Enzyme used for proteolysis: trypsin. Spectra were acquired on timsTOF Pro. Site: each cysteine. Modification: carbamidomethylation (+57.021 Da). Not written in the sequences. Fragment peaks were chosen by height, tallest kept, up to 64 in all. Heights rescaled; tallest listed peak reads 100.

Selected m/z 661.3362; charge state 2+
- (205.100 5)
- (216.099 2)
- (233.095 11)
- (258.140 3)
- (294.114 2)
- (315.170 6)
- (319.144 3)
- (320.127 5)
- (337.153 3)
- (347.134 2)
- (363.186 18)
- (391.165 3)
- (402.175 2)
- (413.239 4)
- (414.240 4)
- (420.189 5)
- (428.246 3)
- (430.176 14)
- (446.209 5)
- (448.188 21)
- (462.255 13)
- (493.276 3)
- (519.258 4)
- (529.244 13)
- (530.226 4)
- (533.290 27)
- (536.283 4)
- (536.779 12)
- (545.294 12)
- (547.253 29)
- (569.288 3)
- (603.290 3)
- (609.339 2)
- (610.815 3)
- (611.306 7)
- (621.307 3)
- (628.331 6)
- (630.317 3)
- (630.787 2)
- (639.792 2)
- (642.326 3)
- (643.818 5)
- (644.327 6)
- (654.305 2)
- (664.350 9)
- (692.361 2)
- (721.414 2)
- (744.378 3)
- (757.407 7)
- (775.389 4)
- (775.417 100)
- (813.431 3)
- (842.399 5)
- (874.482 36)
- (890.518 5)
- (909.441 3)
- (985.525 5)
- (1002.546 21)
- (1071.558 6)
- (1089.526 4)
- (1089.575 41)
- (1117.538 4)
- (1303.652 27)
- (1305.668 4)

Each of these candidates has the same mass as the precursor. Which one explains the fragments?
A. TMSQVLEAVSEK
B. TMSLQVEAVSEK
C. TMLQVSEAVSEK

Best fit: A
Matched b and y ions stand at 13 for A, 9 for B and 7 for C.

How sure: 99%
Assignments:
775.417  y7
1089.575  y10
874.482  y8
547.253  b5
533.290  y5
1002.546  y9
448.188  b4
363.186  y3
430.176  b4-H2O
462.255  y4
529.244  b5-H2O
545.294  y10++
536.779  y10-NH3++
233.095  b2
757.407  y7-H2O
644.327  y6-H2O
1071.558  y10-H2O
420.189  a4
320.127  b3
985.525  y9-NH3
205.100  a2
446.209  int MSQV
842.399  b8-H2O
530.226  b5-NH3
536.283  y10-H2O++
413.239  int VLEA
519.258  a5
642.326  b6-H2O
610.815  y11++
216.099  int SQ